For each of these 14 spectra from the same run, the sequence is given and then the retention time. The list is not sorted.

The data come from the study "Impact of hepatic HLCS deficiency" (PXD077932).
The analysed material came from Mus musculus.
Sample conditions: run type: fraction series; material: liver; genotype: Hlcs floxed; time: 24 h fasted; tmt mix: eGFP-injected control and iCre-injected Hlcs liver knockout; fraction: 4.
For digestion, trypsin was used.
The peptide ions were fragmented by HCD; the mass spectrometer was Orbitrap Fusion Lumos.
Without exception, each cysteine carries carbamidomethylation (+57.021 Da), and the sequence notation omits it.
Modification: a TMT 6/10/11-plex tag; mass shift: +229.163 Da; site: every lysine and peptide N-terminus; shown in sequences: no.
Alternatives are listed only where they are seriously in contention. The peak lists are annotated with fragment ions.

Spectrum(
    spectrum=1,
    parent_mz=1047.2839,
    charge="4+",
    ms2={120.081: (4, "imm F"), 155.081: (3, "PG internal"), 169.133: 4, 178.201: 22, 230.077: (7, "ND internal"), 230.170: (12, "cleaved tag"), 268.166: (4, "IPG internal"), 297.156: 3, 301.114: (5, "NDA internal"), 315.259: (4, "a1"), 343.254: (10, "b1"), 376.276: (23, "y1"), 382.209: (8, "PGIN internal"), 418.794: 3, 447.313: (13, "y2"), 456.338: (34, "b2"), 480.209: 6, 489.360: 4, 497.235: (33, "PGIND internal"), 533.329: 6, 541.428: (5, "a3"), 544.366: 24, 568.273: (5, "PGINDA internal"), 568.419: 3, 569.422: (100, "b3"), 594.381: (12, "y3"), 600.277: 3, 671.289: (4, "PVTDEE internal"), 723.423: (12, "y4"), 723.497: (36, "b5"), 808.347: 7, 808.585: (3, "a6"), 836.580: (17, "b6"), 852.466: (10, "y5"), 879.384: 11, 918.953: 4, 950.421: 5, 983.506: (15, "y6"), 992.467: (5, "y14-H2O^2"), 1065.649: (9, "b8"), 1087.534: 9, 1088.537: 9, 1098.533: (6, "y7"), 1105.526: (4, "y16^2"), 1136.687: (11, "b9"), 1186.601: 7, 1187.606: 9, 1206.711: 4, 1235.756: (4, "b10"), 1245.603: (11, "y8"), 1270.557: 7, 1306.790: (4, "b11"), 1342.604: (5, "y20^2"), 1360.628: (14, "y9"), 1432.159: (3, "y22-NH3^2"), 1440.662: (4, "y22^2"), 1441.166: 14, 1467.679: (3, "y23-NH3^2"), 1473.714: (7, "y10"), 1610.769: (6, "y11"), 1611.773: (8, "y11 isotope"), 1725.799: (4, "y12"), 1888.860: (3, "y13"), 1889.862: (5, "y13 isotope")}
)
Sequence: ILIPGINDAVAPVTDEEHALYDHIDFDMEEFAK
Confidence: 0.99
Other candidates: -
RT (min): 80.2

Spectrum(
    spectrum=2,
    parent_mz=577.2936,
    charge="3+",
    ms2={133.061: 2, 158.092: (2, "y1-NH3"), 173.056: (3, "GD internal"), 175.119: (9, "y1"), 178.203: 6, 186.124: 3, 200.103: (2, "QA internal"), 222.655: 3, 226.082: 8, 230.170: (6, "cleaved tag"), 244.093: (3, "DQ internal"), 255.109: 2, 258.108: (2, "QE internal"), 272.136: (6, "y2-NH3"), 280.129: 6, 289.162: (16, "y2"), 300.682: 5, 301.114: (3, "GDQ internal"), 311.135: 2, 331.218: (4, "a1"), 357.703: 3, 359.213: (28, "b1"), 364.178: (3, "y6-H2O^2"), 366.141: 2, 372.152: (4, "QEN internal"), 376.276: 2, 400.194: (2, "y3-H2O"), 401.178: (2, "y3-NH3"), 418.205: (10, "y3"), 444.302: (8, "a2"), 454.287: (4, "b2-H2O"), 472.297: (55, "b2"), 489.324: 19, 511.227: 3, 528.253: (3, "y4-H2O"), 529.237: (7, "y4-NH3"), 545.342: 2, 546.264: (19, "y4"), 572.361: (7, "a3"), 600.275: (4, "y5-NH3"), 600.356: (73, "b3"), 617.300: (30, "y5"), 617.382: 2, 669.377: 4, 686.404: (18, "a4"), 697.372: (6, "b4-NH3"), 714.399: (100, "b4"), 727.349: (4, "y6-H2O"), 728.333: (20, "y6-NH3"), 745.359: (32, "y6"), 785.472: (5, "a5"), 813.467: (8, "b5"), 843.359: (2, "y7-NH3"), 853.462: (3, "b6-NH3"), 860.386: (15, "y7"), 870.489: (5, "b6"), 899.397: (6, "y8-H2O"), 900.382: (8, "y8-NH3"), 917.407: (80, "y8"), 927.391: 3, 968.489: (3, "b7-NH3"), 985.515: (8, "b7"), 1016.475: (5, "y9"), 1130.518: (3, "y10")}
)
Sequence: EIQNVGDQAQENR
Confidence: 0.99
Other candidates: -
RT (min): 30.8

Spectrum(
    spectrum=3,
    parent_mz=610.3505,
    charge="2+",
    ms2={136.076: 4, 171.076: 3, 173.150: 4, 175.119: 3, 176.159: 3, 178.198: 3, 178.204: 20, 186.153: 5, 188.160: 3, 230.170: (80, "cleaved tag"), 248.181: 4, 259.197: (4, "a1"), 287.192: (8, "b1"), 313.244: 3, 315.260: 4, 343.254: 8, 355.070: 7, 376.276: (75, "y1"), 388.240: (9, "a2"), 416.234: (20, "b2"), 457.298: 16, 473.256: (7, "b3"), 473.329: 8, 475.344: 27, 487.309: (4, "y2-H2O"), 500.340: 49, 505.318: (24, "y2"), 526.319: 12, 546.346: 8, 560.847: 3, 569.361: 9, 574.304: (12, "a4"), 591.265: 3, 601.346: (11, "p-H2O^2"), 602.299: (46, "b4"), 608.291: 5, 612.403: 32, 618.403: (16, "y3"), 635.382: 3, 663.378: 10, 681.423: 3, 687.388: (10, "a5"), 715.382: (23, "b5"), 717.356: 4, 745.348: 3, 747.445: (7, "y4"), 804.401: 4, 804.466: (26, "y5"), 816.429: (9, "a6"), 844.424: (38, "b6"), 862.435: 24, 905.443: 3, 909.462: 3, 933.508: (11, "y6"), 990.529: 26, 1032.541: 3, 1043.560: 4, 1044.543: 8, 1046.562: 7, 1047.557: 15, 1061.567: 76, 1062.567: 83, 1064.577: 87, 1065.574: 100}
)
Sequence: GEGEIEK
Confidence: 0.99
Other candidates: -
RT (min): 31.0

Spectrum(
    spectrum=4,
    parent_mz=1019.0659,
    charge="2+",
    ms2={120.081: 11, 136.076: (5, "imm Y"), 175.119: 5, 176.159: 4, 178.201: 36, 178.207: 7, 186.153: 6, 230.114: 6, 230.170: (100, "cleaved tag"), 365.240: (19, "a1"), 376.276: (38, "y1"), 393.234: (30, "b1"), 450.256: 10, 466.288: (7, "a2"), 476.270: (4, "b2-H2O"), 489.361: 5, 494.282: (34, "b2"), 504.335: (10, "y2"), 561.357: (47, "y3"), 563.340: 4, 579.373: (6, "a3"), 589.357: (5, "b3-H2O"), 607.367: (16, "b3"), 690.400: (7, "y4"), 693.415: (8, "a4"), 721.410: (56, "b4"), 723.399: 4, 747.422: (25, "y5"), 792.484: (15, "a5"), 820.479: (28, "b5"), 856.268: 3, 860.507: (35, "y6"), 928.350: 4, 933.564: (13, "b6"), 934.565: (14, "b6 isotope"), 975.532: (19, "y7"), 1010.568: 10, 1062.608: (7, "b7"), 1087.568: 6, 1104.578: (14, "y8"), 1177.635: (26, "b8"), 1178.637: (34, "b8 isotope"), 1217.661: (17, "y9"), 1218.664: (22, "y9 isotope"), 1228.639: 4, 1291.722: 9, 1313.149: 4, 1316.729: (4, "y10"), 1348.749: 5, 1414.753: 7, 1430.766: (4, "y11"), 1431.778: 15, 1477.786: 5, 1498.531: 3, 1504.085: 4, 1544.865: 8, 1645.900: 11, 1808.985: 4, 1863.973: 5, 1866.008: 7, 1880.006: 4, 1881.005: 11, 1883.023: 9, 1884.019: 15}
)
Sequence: YTLNVLEDLGEGQK
Confidence: 0.99
Other candidates: -
RT (min): 69.3

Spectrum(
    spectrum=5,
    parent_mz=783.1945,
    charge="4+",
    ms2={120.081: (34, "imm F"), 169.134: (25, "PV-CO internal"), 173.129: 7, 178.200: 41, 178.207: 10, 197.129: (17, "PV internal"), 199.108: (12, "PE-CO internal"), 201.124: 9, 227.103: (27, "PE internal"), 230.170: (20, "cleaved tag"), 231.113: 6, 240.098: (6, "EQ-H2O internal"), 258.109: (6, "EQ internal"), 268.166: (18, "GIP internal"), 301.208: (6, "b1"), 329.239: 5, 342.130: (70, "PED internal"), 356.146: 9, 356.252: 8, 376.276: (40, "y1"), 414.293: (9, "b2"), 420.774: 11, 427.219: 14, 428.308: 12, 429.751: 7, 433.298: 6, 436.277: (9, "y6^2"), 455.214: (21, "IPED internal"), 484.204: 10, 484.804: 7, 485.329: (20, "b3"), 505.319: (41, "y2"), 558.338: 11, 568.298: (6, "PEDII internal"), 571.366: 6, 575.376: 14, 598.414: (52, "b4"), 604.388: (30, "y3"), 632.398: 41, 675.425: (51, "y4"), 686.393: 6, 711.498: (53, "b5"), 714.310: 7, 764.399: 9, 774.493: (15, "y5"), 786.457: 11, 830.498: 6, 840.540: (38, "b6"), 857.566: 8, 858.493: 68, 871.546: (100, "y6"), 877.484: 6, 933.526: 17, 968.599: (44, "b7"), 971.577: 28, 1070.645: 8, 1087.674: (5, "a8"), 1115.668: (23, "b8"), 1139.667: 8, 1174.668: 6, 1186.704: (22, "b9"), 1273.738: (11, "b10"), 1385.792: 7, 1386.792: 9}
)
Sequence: AIALLEQFASM(ox)TGIPEDIIPVAVEK
Confidence: 0.99
Other candidates: -
Another precursor seems to contribute: EIVTNFLAGFEP [z=2] - 571.366 [b3], 786.457 [b5], 933.526 [b6], 1174.668 [b9]
RT (min): 81.7

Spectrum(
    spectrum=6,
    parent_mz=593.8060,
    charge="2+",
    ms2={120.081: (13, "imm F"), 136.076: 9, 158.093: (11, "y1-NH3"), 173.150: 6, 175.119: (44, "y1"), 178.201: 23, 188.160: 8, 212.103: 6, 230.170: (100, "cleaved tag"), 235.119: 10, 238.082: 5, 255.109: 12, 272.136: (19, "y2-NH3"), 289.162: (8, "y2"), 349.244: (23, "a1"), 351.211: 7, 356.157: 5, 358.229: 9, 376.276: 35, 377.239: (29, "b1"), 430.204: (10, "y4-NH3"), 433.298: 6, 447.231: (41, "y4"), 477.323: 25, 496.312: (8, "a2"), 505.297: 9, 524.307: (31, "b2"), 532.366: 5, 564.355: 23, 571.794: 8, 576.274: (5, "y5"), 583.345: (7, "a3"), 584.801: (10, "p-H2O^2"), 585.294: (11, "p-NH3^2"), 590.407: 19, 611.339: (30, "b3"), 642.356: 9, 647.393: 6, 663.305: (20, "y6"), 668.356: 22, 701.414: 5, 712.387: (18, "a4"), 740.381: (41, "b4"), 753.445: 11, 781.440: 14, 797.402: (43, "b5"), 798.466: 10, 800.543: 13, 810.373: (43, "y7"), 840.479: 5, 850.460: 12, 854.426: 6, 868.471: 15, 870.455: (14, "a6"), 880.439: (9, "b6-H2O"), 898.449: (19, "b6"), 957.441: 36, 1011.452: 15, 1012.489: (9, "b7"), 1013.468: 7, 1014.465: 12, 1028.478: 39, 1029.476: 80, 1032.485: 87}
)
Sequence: FFSEGTNR
Confidence: 0.99
Other candidates: -
RT (min): 47.1

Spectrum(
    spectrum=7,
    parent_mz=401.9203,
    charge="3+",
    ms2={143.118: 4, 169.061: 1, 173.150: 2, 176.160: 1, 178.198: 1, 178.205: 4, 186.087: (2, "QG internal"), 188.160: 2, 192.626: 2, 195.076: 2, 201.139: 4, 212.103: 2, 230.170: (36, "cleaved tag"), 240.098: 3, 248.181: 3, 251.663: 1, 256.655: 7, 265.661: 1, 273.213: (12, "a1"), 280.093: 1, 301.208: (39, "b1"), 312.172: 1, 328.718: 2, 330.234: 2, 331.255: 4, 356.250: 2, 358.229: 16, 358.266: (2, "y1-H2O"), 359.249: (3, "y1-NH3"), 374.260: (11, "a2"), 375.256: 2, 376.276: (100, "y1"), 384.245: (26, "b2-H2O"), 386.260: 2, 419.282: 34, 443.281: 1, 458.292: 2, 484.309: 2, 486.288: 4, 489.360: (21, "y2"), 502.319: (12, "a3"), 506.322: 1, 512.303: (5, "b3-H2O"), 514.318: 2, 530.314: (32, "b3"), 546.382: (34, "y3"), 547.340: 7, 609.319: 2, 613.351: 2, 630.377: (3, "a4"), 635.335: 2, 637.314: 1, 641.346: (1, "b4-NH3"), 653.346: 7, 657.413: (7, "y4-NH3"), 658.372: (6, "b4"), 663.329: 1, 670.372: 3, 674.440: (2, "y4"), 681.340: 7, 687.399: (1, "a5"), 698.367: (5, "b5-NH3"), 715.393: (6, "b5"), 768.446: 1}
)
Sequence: ATQQGLK
Confidence: 0.99
Other candidates: -
RT (min): 27.1

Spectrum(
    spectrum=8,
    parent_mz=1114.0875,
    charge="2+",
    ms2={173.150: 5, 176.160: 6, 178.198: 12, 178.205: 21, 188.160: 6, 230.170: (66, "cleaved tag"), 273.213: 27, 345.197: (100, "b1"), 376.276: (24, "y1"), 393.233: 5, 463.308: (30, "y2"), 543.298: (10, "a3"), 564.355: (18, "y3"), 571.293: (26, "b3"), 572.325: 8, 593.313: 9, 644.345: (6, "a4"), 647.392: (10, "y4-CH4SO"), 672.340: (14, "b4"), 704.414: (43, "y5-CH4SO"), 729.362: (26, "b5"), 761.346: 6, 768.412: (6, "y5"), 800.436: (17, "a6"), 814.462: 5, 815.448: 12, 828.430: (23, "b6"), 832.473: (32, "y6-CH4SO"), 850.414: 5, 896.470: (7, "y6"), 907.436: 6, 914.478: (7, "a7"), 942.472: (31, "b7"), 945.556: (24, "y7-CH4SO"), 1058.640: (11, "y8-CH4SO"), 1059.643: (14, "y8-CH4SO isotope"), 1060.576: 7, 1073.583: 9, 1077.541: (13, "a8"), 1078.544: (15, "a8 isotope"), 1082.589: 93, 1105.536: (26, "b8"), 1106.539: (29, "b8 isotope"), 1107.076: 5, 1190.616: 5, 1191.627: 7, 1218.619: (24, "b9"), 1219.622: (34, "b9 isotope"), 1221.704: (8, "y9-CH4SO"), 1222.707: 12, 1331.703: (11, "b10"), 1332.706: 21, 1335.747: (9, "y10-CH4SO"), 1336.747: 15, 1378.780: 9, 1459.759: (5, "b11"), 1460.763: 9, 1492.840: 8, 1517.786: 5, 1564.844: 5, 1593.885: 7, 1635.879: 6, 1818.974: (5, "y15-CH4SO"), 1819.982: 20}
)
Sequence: DPETGVNYLIQGM(ox)TSK
Confidence: 0.99
Other candidates: -
RT (min): 59.4

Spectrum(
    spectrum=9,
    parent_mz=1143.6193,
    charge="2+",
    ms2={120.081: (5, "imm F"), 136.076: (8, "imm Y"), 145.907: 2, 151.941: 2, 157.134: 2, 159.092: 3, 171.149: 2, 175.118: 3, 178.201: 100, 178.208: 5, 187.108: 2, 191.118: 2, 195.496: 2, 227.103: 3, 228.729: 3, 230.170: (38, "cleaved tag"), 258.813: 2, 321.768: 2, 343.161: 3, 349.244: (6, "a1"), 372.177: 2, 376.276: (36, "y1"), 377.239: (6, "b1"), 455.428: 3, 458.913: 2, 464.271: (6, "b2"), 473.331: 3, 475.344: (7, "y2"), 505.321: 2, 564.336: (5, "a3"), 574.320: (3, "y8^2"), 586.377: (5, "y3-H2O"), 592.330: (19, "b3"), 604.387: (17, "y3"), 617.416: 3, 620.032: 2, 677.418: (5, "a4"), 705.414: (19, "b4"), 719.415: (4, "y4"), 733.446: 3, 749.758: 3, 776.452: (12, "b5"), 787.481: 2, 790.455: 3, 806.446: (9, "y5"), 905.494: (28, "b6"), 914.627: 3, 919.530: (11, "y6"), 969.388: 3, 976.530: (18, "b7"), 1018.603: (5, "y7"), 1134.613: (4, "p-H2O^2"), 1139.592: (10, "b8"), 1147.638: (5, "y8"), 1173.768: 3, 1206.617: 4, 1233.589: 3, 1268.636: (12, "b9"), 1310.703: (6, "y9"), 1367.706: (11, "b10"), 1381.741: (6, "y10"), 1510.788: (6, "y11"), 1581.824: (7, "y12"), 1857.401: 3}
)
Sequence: FSQLAEAYEVLSDEVK
Confidence: 0.99
Other candidates: -
RT (min): 78.7

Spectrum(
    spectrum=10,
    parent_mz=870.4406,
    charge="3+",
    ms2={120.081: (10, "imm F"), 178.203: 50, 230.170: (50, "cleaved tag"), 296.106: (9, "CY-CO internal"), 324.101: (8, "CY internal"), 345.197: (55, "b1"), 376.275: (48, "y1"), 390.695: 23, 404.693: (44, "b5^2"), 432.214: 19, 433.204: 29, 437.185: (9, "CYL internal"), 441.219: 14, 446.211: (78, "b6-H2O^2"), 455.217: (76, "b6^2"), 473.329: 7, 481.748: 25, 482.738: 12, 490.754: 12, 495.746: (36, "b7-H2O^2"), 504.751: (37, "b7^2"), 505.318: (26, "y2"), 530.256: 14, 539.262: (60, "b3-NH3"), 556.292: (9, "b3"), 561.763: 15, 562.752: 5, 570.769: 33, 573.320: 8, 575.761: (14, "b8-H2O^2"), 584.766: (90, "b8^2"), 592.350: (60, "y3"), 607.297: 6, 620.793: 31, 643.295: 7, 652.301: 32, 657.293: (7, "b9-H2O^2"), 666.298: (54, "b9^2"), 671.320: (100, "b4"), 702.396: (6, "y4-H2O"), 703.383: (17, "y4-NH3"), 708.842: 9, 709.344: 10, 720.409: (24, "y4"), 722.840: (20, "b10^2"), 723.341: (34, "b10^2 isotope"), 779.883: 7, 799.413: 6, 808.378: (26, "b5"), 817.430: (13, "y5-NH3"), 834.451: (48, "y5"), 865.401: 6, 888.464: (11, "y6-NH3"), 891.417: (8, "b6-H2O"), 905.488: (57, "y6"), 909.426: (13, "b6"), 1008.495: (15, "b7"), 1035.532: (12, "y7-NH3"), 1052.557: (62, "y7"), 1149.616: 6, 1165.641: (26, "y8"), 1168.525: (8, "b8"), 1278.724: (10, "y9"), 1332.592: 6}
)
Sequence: DPNDHTVCYLLFANQSEK
Confidence: 0.99
Other candidates: -
RT (min): 62.6

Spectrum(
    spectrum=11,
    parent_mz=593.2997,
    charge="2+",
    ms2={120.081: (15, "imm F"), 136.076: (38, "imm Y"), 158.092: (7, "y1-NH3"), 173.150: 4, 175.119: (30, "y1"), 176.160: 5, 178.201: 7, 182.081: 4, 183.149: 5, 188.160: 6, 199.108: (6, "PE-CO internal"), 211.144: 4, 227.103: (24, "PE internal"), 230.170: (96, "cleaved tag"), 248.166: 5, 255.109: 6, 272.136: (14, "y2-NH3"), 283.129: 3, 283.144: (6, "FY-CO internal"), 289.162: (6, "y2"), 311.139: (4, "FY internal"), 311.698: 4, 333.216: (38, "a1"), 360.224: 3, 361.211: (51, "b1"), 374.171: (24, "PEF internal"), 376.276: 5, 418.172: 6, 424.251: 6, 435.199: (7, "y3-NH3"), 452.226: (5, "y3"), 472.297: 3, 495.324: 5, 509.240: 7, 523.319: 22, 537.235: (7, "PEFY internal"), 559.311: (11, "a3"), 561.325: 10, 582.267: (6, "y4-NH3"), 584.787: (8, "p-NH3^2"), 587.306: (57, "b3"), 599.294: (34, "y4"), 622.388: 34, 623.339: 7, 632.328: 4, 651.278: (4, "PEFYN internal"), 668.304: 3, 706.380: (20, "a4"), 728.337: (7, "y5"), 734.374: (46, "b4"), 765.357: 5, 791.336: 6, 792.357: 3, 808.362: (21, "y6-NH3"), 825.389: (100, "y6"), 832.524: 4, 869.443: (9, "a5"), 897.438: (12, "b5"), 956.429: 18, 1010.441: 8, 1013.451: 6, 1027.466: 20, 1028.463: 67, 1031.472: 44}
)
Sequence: MPEFYNR
Confidence: 0.99
Other candidates: -
RT (min): 52.0

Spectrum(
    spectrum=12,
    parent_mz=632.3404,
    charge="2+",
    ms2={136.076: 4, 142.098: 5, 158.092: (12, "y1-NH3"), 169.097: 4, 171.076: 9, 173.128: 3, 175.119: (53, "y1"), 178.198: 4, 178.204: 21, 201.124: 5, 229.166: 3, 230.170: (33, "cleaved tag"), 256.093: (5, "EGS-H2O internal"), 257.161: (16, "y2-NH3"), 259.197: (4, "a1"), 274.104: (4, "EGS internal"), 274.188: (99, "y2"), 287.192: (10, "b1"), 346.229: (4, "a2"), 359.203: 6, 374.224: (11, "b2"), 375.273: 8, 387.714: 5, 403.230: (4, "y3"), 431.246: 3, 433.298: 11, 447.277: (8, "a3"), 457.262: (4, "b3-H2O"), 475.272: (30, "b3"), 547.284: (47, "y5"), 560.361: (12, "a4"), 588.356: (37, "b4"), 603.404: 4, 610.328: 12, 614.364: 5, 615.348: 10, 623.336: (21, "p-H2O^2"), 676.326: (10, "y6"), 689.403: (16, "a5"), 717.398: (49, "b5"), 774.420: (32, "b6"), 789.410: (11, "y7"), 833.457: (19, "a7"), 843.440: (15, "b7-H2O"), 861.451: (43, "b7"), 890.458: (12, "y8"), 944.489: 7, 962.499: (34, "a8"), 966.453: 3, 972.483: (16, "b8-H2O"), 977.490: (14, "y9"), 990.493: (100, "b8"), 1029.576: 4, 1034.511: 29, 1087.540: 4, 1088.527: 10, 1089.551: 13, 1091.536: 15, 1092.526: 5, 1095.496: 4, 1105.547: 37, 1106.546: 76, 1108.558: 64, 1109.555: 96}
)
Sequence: GSTLEGSEVR
Confidence: 0.99
Other candidates: -
RT (min): 26.8

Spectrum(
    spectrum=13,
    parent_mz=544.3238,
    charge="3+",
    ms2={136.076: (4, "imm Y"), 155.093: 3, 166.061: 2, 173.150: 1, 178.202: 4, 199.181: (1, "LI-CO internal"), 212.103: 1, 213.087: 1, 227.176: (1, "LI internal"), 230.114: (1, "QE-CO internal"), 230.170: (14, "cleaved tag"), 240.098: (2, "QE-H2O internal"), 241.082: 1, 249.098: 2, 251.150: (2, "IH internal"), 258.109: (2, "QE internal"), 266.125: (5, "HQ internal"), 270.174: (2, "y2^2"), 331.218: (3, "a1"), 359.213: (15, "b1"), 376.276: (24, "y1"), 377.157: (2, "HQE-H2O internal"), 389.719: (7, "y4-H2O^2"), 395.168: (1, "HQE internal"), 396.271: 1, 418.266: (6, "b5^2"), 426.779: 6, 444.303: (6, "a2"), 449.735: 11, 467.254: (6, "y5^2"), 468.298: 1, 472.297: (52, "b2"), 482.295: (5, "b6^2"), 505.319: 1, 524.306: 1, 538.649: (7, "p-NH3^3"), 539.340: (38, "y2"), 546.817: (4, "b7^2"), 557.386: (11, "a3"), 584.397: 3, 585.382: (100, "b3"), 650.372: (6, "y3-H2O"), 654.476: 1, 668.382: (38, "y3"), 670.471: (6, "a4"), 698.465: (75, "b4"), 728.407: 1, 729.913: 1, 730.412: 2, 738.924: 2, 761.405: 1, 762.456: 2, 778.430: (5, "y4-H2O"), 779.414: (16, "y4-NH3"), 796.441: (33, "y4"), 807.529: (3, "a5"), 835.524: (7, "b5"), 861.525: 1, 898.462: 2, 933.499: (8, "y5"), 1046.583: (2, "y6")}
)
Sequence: ELIIHQEYK
Confidence: 0.99
Other candidates: -
RT (min): 47.9

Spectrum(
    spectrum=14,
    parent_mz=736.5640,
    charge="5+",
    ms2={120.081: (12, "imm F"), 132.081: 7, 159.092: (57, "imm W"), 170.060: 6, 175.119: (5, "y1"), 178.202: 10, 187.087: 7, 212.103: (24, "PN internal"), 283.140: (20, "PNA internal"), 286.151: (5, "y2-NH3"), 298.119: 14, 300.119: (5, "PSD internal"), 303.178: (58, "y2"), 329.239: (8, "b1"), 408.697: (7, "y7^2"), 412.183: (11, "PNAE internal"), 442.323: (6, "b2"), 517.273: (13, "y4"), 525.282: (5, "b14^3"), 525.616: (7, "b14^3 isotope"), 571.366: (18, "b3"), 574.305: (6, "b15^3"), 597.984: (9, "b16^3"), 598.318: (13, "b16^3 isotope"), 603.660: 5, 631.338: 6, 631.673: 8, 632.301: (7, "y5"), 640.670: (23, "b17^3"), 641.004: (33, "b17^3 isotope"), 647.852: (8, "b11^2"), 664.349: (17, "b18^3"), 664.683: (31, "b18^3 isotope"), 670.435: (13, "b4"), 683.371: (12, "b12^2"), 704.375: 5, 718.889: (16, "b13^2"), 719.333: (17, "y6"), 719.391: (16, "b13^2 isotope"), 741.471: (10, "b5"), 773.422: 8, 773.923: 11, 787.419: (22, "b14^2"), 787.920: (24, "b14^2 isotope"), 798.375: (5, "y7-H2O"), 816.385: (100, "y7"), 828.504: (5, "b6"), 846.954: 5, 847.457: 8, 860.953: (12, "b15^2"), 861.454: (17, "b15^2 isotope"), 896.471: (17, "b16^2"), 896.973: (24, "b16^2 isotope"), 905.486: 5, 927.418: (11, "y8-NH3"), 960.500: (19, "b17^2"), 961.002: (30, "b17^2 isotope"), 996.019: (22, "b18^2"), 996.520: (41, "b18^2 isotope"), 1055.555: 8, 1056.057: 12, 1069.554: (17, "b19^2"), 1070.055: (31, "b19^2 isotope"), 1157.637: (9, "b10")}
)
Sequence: VLEVASGSGQHAAHFAQAFPNAEWQPSDVDQR
Confidence: 0.99
Other candidates: -
RT (min): 61.4